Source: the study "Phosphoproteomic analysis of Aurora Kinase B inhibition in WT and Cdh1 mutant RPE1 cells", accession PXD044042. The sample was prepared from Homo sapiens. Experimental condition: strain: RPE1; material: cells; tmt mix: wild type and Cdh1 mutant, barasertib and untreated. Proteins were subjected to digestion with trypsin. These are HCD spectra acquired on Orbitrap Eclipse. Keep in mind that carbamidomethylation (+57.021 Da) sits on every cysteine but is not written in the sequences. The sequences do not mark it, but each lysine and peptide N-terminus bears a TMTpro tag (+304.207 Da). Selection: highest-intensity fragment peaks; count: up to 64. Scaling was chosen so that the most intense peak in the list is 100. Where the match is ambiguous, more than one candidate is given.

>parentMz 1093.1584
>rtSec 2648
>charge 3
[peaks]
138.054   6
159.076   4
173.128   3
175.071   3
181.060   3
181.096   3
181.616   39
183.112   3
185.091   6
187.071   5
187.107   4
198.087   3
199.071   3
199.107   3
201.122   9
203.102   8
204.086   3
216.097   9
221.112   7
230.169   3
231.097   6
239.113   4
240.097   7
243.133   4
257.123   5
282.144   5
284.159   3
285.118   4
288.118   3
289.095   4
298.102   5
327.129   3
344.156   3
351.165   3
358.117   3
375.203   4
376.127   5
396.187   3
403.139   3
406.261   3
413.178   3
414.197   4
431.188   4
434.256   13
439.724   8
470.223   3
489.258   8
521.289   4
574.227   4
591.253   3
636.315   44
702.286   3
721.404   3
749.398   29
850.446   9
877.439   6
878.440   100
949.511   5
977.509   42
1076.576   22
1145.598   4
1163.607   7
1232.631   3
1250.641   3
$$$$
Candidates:
1) ESDLEVVSSQQPTTNCQSSCTEGEVTT: 0.90
Formula: C124[13C]7H214N34[15N]2O57S2; Precursor error: -1.1 ppm; Intensity explained: 75%; Cleavages seen: 10 of 26; Protein match: C2 domain-containing protein 5 (C2CD5, Q86YS7); Position in protein: 974-1000; Species: Homo sapiens
Ion assignments: 159.076 internal EG-CO; 173.128 internal VT-CO; 175.071 internal SS; 181.096 internal PT-H2O; 183.112 internal VT-H2O; 187.071 internal EG; 187.107 internal VS; 198.087 internal SQ-H2O; 199.107 internal PT; 201.122 internal VT; 203.102 y2-H2O; 216.097 internal SQ; 221.112 y2; 231.097 internal TE; 243.133 internal LE; 257.123 internal QQ; 288.118 internal TEG; 289.095 internal CQ; 344.156 internal SQQ; 358.117 internal TNC-H2O; 376.127 internal TNC; 403.139 internal NCQ; 406.261 a1; 414.197 internal PTTN; 431.188 internal SSQQ; 434.256 b1; 521.289 b2; 574.227 internal PTTNC; 636.315 b3; 702.286 internal PTTNCQ; 721.404 a4; 749.398 b4; 850.446 a5; 878.440 b5; 949.511 a6; 977.509 b6; 1076.576 b7; 1145.598 b8-H2O; 1163.607 b8; 1232.631 b9-H2O; 1250.641 b9